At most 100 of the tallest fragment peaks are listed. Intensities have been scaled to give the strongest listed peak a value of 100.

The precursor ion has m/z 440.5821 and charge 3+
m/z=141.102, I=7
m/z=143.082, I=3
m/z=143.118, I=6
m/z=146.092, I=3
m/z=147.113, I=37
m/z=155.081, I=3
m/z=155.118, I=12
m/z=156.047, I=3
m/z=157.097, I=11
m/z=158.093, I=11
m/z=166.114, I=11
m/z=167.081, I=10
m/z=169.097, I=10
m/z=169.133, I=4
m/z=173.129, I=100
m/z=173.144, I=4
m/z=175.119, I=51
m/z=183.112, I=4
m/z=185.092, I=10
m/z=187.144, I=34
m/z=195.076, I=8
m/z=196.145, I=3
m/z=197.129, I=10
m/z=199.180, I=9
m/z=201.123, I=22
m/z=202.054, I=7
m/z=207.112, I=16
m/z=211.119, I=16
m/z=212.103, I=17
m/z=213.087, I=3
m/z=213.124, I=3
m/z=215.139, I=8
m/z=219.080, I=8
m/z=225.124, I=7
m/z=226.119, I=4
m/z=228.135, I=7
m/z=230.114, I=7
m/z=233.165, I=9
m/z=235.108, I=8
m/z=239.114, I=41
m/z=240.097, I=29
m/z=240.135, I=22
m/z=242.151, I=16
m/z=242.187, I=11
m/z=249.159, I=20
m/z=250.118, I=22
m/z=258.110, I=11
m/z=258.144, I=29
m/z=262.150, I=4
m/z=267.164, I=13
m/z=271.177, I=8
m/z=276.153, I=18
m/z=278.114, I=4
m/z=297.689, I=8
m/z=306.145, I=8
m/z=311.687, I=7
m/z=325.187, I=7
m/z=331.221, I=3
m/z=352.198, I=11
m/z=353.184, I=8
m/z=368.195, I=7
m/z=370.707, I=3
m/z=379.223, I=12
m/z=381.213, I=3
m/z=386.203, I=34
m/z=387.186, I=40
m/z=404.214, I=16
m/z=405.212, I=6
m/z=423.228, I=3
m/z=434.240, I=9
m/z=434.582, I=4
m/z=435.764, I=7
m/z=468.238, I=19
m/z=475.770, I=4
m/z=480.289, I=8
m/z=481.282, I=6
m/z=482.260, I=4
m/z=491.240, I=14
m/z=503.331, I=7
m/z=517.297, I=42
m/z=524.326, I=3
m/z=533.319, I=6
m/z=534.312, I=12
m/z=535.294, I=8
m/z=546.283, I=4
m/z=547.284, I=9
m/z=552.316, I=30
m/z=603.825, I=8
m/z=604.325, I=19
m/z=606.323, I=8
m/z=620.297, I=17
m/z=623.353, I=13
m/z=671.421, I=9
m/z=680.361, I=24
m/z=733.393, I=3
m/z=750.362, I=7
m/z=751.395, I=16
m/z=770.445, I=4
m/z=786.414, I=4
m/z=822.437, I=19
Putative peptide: QQIKAAYLQEK
Probability: 99%
Elemental formula: C59H98N16O18 | Precursor error: -0.0 ppm | Intensity explained: 37% | Cleavages seen: 8 of 10 | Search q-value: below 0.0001 | Residues whose order the peaks leave open: Q1-I3
Assigned peaks: 147.113 y1, 239.114 b2-18, 240.097 b2-17, 258.144 y2-18, 271.177 int. KAA, 276.153 y2, 306.145 int. AAY, 311.687 b6-18^2, 352.198 b3-18, 353.184 b3-17, 386.203 y3-18, 387.186 y3-17, 404.214 y3, 405.212 int. YLQ, 434.240 int. KAAY, 434.582 parent-18^3, 475.770 y8^2, 480.289 b4-18, 481.282 b4-17, 517.297 y4, 552.316 b5-17, 623.353 b6-17, 680.361 y5, 733.393 y6-18, 751.395 y6, 786.414 b7-17, 822.437 y7

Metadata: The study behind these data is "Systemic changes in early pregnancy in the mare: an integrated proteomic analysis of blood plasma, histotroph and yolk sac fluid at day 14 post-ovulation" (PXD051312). Sample origin: Equus caballus. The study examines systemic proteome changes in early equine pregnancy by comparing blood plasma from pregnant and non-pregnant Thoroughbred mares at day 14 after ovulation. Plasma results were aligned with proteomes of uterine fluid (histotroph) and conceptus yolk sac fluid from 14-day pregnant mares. The digesting enzyme was trypsin. Fragmentation type: HCD.